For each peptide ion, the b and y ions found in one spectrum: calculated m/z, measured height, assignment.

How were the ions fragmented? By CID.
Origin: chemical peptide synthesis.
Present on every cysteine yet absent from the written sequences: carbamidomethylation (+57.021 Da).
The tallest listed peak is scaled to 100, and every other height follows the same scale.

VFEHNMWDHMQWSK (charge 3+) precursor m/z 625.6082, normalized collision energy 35
210.616 ; intensité 1 y3^2
234.145 ; intensité 2 y2
247.144 ; intensité 7 b2
257.126 ; intensité 1 b4^2
314.148 ; intensité 1 b5^2
340.165 ; intensité 1 y5^2
376.187 ; intensité 2 b3
408.695 ; intensité 19 y6^2
420.224 ; intensité 6 y3
466.208 ; intensité 4 y7^2
472.708 ; intensité 2 b7^2
513.246 ; intensité 6 b4
530.221 ; intensité 5 b8^2
548.283 ; intensité 10 y4
559.248 ; intensité 5 y8^2
598.751 ; intensité 18 b9^2
664.271 ; intensité 4 b10^2
679.323 ; intensité 14 y5
681.790 ; intensité 16 y10^2
728.300 ; intensité 19 b11^2
750.319 ; intensité 64 y11^2
758.329 ; intensité 6 b6
814.840 ; intensité 100 y12^2
816.382 ; intensité 24 y6
821.340 ; intensité 8 b12^2
864.856 ; intensité 15 b13^2
888.375 ; intensité 40 y13^2
931.409 ; intensité 8 y7
944.408 ; intensité 3 b7
1059.435 ; intensité 10 b8
1117.488 ; intensité 4 y8
1196.494 ; intensité 1 b9
1248.529 ; intensité 2 y9
1327.535 ; intensité 1 b10
1362.572 ; intensité 2 y10
1455.593 ; intensité 1 b11
1499.631 ; intensité 1 y11

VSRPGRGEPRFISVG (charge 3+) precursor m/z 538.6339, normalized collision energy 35
172.108 ; intensité 1 b3^2
175.108 ; intensité 3 y2
187.108 ; intensité 6 b2
249.145 ; intensité 2 b5^2
262.140 ; intensité 4 y3
327.196 ; intensité 17 b6^2
343.209 ; intensité 12 b3
355.706 ; intensité 6 b7^2
375.224 ; intensité 3 y4
388.227 ; intensité 2 y7^2
420.228 ; intensité 100 b8^2
440.262 ; intensité 5 b4
497.283 ; intensité 12 b5
522.292 ; intensité 13 y5
546.805 ; intensité 2 b10^2
559.309 ; intensité 1 y10^2
620.339 ; intensité 4 b11^2
636.346 ; intensité 81 y12^2
653.384 ; intensité 4 b6
676.881 ; intensité 4 b12^2
678.393 ; intensité 3 y6
710.406 ; intensité 2 b7
714.397 ; intensité 3 y13^2
720.397 ; intensité 7 b13^2
757.913 ; intensité 3 y14^2
769.931 ; intensité 3 b14^2
775.446 ; intensité 72 y7
839.448 ; intensité 2 b8
904.489 ; intensité 2 y8
936.501 ; intensité 1 b9
961.510 ; intensité 9 y9

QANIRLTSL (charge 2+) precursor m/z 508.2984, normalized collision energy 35
200.103 ; intensité 14 b2
219.134 ; intensité 94 y2
292.169 ; intensité 1 b5^2
295.187 ; intensité 1 y5^2
314.146 ; intensité 5 b3
320.182 ; intensité 22 y3
348.711 ; intensité 2 b6^2
399.235 ; intensité 19 b7^2
408.751 ; intensité 10 y7^2
427.230 ; intensité 10 b4
433.266 ; intensité 44 y4
442.751 ; intensité 45 b8^2
444.269 ; intensité 2 y8^2
583.331 ; intensité 10 b5
589.367 ; intensité 100 y5
696.415 ; intensité 18 b6
702.451 ; intensité 18 y6
797.463 ; intensité 45 b7
816.494 ; intensité 45 y7
884.495 ; intensité 5 b8
887.531 ; intensité 4 y8

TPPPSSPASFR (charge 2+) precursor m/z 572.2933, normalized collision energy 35
175.119 ; intensité 1 y1
199.108 ; intensité 3 b2
289.158 ; intensité 1 y5^2
296.160 ; intensité 2 b3
322.187 ; intensité 1 y2
376.190 ; intensité 1 y7^2
393.213 ; intensité 1 b4
409.219 ; intensité 1 y3
424.717 ; intensité 2 y8^2
473.243 ; intensité 100 y9^2
480.245 ; intensité 1 b5
480.257 ; intensité 1 y4
521.769 ; intensité 16 y10^2
567.277 ; intensité 1 b6
577.309 ; intensité 1 y5
664.330 ; intensité 1 b7
664.341 ; intensité 1 y6
735.367 ; intensité 1 b8
751.373 ; intensité 1 y7
822.399 ; intensité 1 b9
848.426 ; intensité 8 y8
945.479 ; intensité 30 y9
969.468 ; intensité 1 b10
1042.532 ; intensité 1 y10

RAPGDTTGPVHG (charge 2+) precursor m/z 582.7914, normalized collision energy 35
213.098 ; intensité 26 y2
228.146 ; intensité 3 b2
312.167 ; intensité 1 y3
325.198 ; intensité 1 b3
350.175 ; intensité 1 b7^2
378.685 ; intensité 1 b8^2
382.220 ; intensité 1 b4
392.185 ; intensité 1 y8^2
409.219 ; intensité 5 y4
420.696 ; intensité 1 y9^2
427.212 ; intensité 3 b9^2
466.241 ; intensité 7 y5
469.222 ; intensité 2 y10^2
476.746 ; intensité 4 b10^2
497.247 ; intensité 33 b5
504.741 ; intensité 1 y11^2
545.275 ; intensité 100 b11^2
567.289 ; intensité 4 y6
598.294 ; intensité 2 b6
668.336 ; intensité 25 y7
699.342 ; intensité 6 b7
756.363 ; intensité 13 b8
783.363 ; intensité 1 y8
840.385 ; intensité 1 y9
853.416 ; intensité 2 b9
937.437 ; intensité 6 y10
952.485 ; intensité 87 b10
1008.474 ; intensité 3 y11

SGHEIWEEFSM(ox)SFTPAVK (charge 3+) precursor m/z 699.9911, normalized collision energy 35
246.181 ; intensité 2 y2
258.163 ; intensité 1 y5^2
262.627 ; intensité 1 b5^2
282.120 ; intensité 1 b3
317.218 ; intensité 1 y3
355.666 ; intensité 1 b6^2
375.213 ; intensité 1 y7^2
411.162 ; intensité 4 b4
414.271 ; intensité 49 y4
420.188 ; intensité 1 b7^2
448.731 ; intensité 10 y8^2
484.709 ; intensité 6 b8^2
492.247 ; intensité 19 y9^2
515.319 ; intensité 42 y5
524.246 ; intensité 11 b5
558.243 ; intensité 23 b9^2
565.781 ; intensité 25 y10^2
601.759 ; intensité 25 b10^2
630.302 ; intensité 8 y11^2
662.387 ; intensité 41 y6
675.277 ; intensité 31 b11^2
710.326 ; intensité 22 b6
718.793 ; intensité 24 b12^2
749.419 ; intensité 49 y7
787.863 ; intensité 5 y13^2
792.327 ; intensité 24 b13^2
839.368 ; intensité 14 b7
842.851 ; intensité 76 b14^2
844.405 ; intensité 6 y14^2
891.377 ; intensité 3 b15^2
896.455 ; intensité 16 y8
926.896 ; intensité 10 b16^2
968.411 ; intensité 26 b8
976.430 ; intensité 100 b17^2
983.487 ; intensité 17 y9
1115.479 ; intensité 22 b9
1130.555 ; intensité 3 y10
1202.511 ; intensité 6 b10
1259.598 ; intensité 1 y11
1349.547 ; intensité 1 b11
1388.640 ; intensité 1 y12
1583.647 ; intensité 1 b13
1684.695 ; intensité 1 b14
1687.804 ; intensité 1 y14

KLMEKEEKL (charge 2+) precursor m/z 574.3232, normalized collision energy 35
242.186 ; intensité 4 b2
260.197 ; intensité 6 y2
373.227 ; intensité 1 b3
380.207 ; intensité 1 b6^2
388.213 ; intensité 1 y6^2
389.239 ; intensité 5 y3
453.734 ; intensité 1 y7^2
502.269 ; intensité 2 b4
508.776 ; intensité 100 b8^2
510.276 ; intensité 8 y8^2
518.282 ; intensité 3 y4
630.364 ; intensité 5 b5
646.377 ; intensité 9 y5
759.407 ; intensité 5 b6
775.420 ; intensité 14 y6
888.450 ; intensité 22 b7
906.460 ; intensité 22 y7
1016.544 ; intensité 1 b8
1019.544 ; intensité 19 y8

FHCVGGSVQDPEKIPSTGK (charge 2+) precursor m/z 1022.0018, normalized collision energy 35
285.135 ; intensité 1 b2
305.182 ; intensité 1 y3
392.214 ; intensité 2 y4
445.165 ; intensité 7 b3
478.774 ; intensité 1 y9^2
486.721 ; intensité 1 b9^2
489.267 ; intensité 52 y5
536.288 ; intensité 1 y10^2
544.234 ; intensité 6 b4
544.235 ; intensité 6 b10^2
600.317 ; intensité 1 y11^2
601.255 ; intensité 3 b5
602.351 ; intensité 11 y6
657.283 ; intensité 1 b12^2
658.277 ; intensité 3 b6
693.367 ; intensité 1 y13^2
721.330 ; intensité 1 b13^2
730.446 ; intensité 7 y7
745.309 ; intensité 3 b7
750.389 ; intensité 2 y15^2
777.872 ; intensité 5 b14^2
826.398 ; intensité 8 b15^2
844.377 ; intensité 9 b8
859.488 ; intensité 1 y8
869.914 ; intensité 2 b16^2
879.938 ; intensité 34 y17^2
920.438 ; intensité 10 b17^2
948.468 ; intensité 10 y18^2
948.949 ; intensité 10 b18^2
956.541 ; intensité 100 y9
972.436 ; intensité 11 b9
1071.568 ; intensité 10 y10
1087.463 ; intensité 90 b10
1184.515 ; intensité 1 b11
1199.627 ; intensité 5 y11
1298.695 ; intensité 5 y12
1313.558 ; intensité 8 b12
1385.727 ; intensité 3 y13
1441.653 ; intensité 10 b13
1442.749 ; intensité 11 y14
1499.770 ; intensité 14 y15
1554.737 ; intensité 28 b14
1598.838 ; intensité 6 y16
1651.790 ; intensité 1 b15
1738.822 ; intensité 1 b16
1758.869 ; intensité 3 y17
1839.869 ; intensité 1 b17

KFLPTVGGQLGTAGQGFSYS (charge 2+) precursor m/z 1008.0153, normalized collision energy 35
356.145 ; intensité 3 y3
389.255 ; intensité 37 b3
486.307 ; intensité 3 b4
503.214 ; intensité 5 y4
521.308 ; intensité 1 b10^2
560.235 ; intensité 12 y5
587.355 ; intensité 13 b5
600.343 ; intensité 2 b12^2
664.372 ; intensité 2 b14^2
686.424 ; intensité 89 b6
688.294 ; intensité 19 y6
728.401 ; intensité 11 b15^2
743.445 ; intensité 16 b7
745.315 ; intensité 46 y7
756.912 ; intensité 6 b16^2
800.466 ; intensité 14 b8
816.352 ; intensité 44 y8
830.446 ; intensité 48 b17^2
873.962 ; intensité 25 b18^2
917.400 ; intensité 19 y9
928.525 ; intensité 60 b9
955.494 ; intensité 100 b19^2
974.421 ; intensité 71 y10
1041.609 ; intensité 90 b10
1087.505 ; intensité 31 y11
1098.631 ; intensité 26 b11
1199.678 ; intensité 49 b12
1215.564 ; intensité 6 y12
1270.715 ; intensité 84 b13
1272.585 ; intensité 37 y13
1327.737 ; intensité 20 b14
1329.607 ; intensité 79 y14
1428.675 ; intensité 15 y15
1455.795 ; intensité 54 b15
1512.817 ; intensité 12 b16
1529.723 ; intensité 2 y16
1626.776 ; intensité 87 y17
1659.885 ; intensité 11 b17
1739.860 ; intensité 9 y18
1746.917 ; intensité 2 b18

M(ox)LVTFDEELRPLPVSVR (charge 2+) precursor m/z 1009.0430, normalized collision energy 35
360.195 ; intensité 2 b3
361.219 ; intensité 1 y3
460.288 ; intensité 1 y4
461.243 ; intensité 1 b4
462.293 ; intensité 2 y8^2
518.835 ; intensité 17 y9^2
557.341 ; intensité 8 y5
583.356 ; intensité 13 y10^2
608.311 ; intensité 1 b5
625.808 ; intensité 1 b10^2
647.878 ; intensité 100 y11^2
670.425 ; intensité 1 y6
674.334 ; intensité 1 b11^2
705.391 ; intensité 6 y12^2
723.338 ; intensité 6 b6
767.477 ; intensité 32 y7
778.925 ; intensité 8 y13^2
779.403 ; intensité 8 b13^2
828.937 ; intensité 2 b14^2
829.449 ; intensité 7 y14^2
852.381 ; intensité 2 b7
872.453 ; intensité 2 b15^2
878.983 ; intensité 4 y15^2
923.578 ; intensité 14 y8
935.525 ; intensité 6 y16^2
981.423 ; intensité 14 b8
1036.663 ; intensité 13 y9
1094.507 ; intensité 1 b9
1165.705 ; intensité 4 y10
1250.609 ; intensité 8 b10
1294.748 ; intensité 9 y11
1347.661 ; intensité 1 b11
1409.775 ; intensité 3 y12
1460.745 ; intensité 4 b12
1556.843 ; intensité 1 y13
1656.867 ; intensité 2 b14
1657.891 ; intensité 1 y14
1743.899 ; intensité 1 b15
1756.959 ; intensité 1 y15
1842.967 ; intensité 7 b16
1870.043 ; intensité 1 y16

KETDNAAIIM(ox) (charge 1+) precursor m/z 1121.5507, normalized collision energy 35
359.193 ; intensité 1 b3
392.221 ; intensité 1 y3
463.258 ; intensité 1 y4
474.219 ; intensité 3 b4
534.296 ; intensité 1 y5
588.262 ; intensité 2 b5
648.339 ; intensité 4 y6
659.299 ; intensité 7 b6
730.337 ; intensité 14 b7
763.365 ; intensité 1 y7
843.421 ; intensité 63 b8
864.413 ; intensité 1 y8
956.505 ; intensité 100 b9
993.456 ; intensité 4 y9

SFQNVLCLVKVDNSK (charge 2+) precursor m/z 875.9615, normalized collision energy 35
348.188 ; intensité 19 y3
363.166 ; intensité 4 b3
395.227 ; intensité 3 y7^2
463.215 ; intensité 26 y4
477.209 ; intensité 10 b4
562.283 ; intensité 32 y5
576.278 ; intensité 27 b5
588.326 ; intensité 6 y10^2
595.324 ; intensité 4 b10^2
637.860 ; intensité 5 y11^2
689.362 ; intensité 12 b6
690.378 ; intensité 60 y6
694.882 ; intensité 8 y12^2
702.371 ; intensité 11 b12^2
758.911 ; intensité 27 y13^2
789.446 ; intensité 84 y7
802.909 ; intensité 11 b14^2
832.445 ; intensité 25 y14^2
849.392 ; intensité 14 b7
902.531 ; intensité 21 y8
962.476 ; intensité 13 b8
1061.545 ; intensité 25 b9
1062.561 ; intensité 64 y9
1175.645 ; intensité 100 y10
1189.640 ; intensité 4 b10
1274.714 ; intensité 13 y11
1288.708 ; intensité 29 b11
1388.757 ; intensité 17 y12
1403.735 ; intensité 38 b12
1517.778 ; intensité 6 b13
1604.810 ; intensité 5 b14
1663.884 ; intensité 1 y14

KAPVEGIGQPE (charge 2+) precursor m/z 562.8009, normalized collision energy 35
200.139 ; intensité 1 b2
245.113 ; intensité 69 y2
263.155 ; intensité 1 b5^2
297.192 ; intensité 1 b3
348.208 ; intensité 1 b7^2
373.172 ; intensité 1 y3
396.261 ; intensité 5 b4
430.193 ; intensité 6 y4
440.748 ; intensité 1 b9^2
489.274 ; intensité 4 b10^2
525.303 ; intensité 7 b5
543.277 ; intensité 1 y5
582.325 ; intensité 1 b6
600.299 ; intensité 6 y6
695.409 ; intensité 27 b7
729.341 ; intensité 8 y7
752.430 ; intensité 4 b8
828.410 ; intensité 1 y8
880.489 ; intensité 100 b9
925.463 ; intensité 6 y9
977.541 ; intensité 1 b10
996.500 ; intensité 1 y10

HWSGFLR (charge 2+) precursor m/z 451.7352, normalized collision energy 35
175.119 ; intensité 3 y1
234.603 ; intensité 1 b4^2
288.203 ; intensité 1 y2
290.166 ; intensité 1 y5^2
308.137 ; intensité 1 b5^2
324.146 ; intensité 48 b2
383.206 ; intensité 2 y6^2
411.178 ; intensité 2 b3
435.271 ; intensité 2 y3
468.199 ; intensité 1 b4
492.293 ; intensité 11 y4
579.325 ; intensité 100 y5
615.267 ; intensité 1 b5
728.352 ; intensité 4 b6
765.404 ; intensité 56 y6